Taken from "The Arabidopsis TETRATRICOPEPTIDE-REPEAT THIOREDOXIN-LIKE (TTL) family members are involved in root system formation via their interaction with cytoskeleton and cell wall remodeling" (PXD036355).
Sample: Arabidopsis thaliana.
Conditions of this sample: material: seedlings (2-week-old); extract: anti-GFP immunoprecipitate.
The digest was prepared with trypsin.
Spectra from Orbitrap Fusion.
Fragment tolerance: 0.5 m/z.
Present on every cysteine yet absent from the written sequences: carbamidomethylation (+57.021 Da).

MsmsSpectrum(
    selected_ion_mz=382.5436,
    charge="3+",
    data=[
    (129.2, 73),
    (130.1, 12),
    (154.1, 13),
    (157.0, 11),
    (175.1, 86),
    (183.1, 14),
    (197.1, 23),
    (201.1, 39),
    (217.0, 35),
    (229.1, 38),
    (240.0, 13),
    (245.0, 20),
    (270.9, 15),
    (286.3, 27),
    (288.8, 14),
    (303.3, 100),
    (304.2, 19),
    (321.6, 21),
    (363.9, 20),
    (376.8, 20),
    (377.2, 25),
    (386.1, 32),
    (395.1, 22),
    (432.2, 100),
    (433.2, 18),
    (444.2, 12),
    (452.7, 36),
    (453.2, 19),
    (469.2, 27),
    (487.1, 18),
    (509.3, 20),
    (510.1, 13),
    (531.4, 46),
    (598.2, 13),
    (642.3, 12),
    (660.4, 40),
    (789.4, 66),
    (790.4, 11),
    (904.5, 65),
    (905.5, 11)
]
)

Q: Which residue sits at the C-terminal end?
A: Residue: arginine (R).

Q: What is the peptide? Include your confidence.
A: KLDEEVEKR
P(correct): 0.99
Close rivals: none found

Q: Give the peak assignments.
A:
y1-H2O	157.0
y1	175.1
y2-NH3	286.3
y2	303.3
precursor-H2O+++	376.8
y6++	395.1
y3	432.2
y3 isotope	433.2
y7++	452.7
y8++	509.3
y4	531.4
y5	660.4
y6	789.4
y6 isotope	790.4
y7	904.5
y7 isotope	905.5